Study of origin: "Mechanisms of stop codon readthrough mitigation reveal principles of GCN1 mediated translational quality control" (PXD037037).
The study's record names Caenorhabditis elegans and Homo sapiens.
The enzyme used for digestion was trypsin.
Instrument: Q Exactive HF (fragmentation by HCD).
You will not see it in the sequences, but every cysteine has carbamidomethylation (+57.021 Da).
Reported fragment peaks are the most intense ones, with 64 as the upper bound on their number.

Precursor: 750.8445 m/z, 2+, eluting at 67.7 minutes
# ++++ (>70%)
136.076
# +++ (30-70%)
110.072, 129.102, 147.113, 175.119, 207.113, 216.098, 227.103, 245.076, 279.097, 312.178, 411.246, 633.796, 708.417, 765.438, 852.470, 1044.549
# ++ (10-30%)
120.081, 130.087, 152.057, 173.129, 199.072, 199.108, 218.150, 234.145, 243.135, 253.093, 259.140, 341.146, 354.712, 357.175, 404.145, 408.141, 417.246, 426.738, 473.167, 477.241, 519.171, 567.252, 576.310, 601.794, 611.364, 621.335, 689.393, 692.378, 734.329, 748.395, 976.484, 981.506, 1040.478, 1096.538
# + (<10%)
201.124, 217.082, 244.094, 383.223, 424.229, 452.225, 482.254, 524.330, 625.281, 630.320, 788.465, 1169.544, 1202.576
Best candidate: SFPENSM[Oxidation]AGFAQAK
Match confidence: confident, 99%
Alternatives: none
Modifications: oxidation on M7
Formula: C65H97N17O22S
Calculated monoisotopic mass: 1499.6715 Da
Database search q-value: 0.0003
Residues whose order the peaks leave open: S1-F2, N5-M7, G9-F10, A11-Q12
Marked peaks: 147.11 = y1 | 218.15 = y2 | 417.25 = y4 | 621.34 = y6 | 692.38 = y7 | 1040.48 = y10 | 1169.54 = y11 | 633.80 = y12 2+ | 129.10 = y1-H2O | 130.09 = y1-NH3 | 201.12 = y2-NH3 | 976.48 = y10-CH4SO | 1202.58 = y12-CH4SO | 601.79 = y12-CH4SO 2+ | 625.28 = y12-NH3 2+ | 207.11 = a2 | 120.08 = immonium F